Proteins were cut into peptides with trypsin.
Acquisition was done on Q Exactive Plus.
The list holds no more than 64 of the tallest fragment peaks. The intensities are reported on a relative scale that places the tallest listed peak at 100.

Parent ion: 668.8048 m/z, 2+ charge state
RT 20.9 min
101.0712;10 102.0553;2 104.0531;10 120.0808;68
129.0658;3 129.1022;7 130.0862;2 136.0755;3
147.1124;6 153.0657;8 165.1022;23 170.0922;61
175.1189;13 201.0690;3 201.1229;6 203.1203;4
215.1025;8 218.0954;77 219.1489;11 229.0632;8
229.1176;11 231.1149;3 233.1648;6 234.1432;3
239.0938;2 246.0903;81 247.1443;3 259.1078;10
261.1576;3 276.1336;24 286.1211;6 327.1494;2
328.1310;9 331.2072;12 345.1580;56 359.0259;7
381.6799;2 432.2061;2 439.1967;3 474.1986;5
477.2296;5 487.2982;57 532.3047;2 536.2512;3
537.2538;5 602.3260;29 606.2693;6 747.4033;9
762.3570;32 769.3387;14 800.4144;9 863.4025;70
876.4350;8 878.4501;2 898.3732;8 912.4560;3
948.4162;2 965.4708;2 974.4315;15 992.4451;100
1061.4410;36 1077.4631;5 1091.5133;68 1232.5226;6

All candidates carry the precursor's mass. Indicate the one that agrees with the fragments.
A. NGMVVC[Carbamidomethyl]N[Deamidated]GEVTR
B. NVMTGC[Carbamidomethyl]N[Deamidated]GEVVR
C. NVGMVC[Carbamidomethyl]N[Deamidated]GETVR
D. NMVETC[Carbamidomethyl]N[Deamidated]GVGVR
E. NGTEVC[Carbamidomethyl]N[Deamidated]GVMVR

Option D.

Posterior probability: 99%
Peak identities:
imm E 102.0553
imm M 104.0531
y1+ 175.1189
internal VE-CO 201.1229
internal MV-CO 203.1203
a2+ 218.0954
b2-NH3+ 229.0632
internal VE 229.1176
internal MV 231.1149
b2+ 246.0903
b3-H2O+ 327.1494
b3-NH3+ 328.1310
y3+ 331.2072
b3+ 345.1580
y7++ 381.6799
y8++ 432.2061
b4+ 474.1986
y5+ 487.2982
y10-H2O++ 537.2538
y6+ 602.3260
y7+ 762.3570
y8+ 863.4025
y9-H2O+ 974.4315
y9+ 992.4451
y10+ 1091.5133